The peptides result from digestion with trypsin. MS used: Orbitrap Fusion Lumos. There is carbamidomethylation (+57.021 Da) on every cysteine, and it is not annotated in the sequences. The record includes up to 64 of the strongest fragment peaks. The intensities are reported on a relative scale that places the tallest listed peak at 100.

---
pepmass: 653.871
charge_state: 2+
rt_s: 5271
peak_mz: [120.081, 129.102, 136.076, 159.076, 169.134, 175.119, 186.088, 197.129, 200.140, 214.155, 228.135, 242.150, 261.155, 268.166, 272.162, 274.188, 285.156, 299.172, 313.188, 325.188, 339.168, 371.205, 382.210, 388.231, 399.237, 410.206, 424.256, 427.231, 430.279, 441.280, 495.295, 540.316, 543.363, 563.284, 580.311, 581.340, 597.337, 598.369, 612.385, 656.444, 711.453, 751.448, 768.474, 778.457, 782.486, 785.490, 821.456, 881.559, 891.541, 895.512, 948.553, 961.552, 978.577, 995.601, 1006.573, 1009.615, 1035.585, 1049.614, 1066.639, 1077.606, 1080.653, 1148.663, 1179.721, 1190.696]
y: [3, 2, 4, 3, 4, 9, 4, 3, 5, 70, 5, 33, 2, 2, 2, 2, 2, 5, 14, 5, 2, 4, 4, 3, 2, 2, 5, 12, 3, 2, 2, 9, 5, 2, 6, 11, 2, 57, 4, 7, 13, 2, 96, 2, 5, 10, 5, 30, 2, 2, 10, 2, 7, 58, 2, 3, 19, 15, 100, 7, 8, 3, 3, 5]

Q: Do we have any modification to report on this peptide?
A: None.

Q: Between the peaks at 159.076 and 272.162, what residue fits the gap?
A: The match is leucine or isoleucine (L/I): gap 113.086, residue mass 113.084.

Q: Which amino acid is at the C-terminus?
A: Arginine [R].

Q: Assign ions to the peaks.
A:
Y immonium: 136.076
b2: 159.076
y1: 175.119
b3: 272.162
y4: 430.279
y5: 543.363
y6: 656.444
y7: 785.490
y8: 948.553
y9: 1035.585
y10: 1148.663

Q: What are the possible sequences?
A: SALSYELIVVGR
Conf.: 0.99